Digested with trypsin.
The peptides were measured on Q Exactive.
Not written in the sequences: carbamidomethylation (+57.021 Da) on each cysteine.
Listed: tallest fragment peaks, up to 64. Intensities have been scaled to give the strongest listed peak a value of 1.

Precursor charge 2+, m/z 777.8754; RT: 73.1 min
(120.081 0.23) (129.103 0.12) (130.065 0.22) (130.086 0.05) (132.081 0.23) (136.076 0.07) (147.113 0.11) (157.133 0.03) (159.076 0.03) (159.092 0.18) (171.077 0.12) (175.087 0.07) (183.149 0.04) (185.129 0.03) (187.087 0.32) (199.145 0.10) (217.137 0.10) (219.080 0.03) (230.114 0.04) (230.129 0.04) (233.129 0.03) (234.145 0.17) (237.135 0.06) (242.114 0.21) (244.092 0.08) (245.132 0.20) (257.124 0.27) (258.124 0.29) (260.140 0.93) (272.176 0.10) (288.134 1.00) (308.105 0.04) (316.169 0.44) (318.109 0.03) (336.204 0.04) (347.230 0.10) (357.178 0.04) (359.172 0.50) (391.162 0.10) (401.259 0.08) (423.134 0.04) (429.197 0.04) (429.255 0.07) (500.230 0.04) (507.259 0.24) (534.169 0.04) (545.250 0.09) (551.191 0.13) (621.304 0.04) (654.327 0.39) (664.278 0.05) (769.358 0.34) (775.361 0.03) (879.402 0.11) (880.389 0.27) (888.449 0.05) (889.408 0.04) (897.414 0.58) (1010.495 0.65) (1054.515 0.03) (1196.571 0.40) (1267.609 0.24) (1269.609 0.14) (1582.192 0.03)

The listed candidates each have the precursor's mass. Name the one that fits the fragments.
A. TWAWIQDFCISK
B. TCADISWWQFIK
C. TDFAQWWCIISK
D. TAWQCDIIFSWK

A. Per candidate, the matched b and y ions number 13 for A, 1 for B, 3 for C and 3 for D.

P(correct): 99%
Peak annotations: 120.081 [imm. F], 129.103 [y1-18], 130.086 [y1-17], 147.113 [y1], 159.092 [imm. W], 230.129 [internal WA-28], 234.145 [y2], 244.092 [internal QD], 258.124 [internal WA], 260.140 [a2], 288.134 [b2], 308.105 [internal FC], 347.230 [y3], 357.178 [internal IQD], 359.172 [b3], 391.162 [internal QDF], 423.134 [internal DFC], 507.259 [y4], 545.250 [b4], 551.191 [internal QDFC], 654.327 [y5], 769.358 [y6], 879.402 [y7-18], 880.389 [y7-17], 897.414 [y7], 1010.495 [y8], 1196.571 [y9], 1267.609 [y10]